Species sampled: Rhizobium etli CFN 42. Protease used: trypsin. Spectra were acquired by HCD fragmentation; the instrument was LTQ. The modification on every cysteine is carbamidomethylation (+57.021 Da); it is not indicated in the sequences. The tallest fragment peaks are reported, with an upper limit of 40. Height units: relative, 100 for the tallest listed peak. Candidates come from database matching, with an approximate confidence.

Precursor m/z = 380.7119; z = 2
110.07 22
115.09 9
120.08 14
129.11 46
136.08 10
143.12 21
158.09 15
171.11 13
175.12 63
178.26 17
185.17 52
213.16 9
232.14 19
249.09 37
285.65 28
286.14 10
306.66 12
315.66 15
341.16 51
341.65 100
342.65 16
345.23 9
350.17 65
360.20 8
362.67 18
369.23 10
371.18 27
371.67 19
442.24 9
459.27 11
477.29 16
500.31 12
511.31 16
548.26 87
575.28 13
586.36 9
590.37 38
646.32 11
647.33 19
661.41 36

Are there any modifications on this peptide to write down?
No.

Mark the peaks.
175.12 y1, 232.14 y2, 360.20 y4, 548.26 y6, 647.33 y7, 213.16 b2, 158.09 y1-17, 185.17 a2

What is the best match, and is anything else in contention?
IVGMAGGR
Probability: 99%

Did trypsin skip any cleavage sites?
No missed cleavages.

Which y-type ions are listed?
y1, y2, y4, y6 and y7.